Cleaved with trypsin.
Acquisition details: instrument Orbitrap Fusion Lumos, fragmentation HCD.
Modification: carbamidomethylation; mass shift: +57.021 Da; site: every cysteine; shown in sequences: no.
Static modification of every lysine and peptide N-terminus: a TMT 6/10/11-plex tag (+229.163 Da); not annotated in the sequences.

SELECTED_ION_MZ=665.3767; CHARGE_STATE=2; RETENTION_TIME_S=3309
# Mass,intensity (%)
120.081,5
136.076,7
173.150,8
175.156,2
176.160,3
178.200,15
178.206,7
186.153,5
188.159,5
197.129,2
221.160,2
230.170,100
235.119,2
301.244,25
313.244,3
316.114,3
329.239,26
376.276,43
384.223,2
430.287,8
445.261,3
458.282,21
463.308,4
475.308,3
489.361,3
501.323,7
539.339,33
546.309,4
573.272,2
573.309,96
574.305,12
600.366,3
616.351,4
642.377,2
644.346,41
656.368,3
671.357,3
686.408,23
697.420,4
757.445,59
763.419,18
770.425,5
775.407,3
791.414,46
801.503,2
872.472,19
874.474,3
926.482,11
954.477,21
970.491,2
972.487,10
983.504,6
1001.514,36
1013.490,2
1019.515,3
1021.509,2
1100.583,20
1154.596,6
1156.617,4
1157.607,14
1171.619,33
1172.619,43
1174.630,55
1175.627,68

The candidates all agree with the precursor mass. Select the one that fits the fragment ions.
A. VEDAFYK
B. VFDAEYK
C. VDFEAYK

Candidate A. The matched b and y ions number 12 for A, 6 for B and 6 for C.

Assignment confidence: 99%
Peak identities:
376.276 → y1
539.339 → y2
686.408 → y3
757.445 → y4
872.472 → y5
1001.514 → y6
329.239 → b1
458.282 → b2
573.309 → b3
644.346 → b4
791.414 → b5
954.477 → b6
983.504 → y6-H2O
301.244 → a1
430.287 → a2
616.351 → a4
763.419 → a5
926.482 → a6
656.368 → parent-H2O++
316.114 → internal EDA
120.081 → immonium F
136.076 → immonium Y
230.170 → intact tag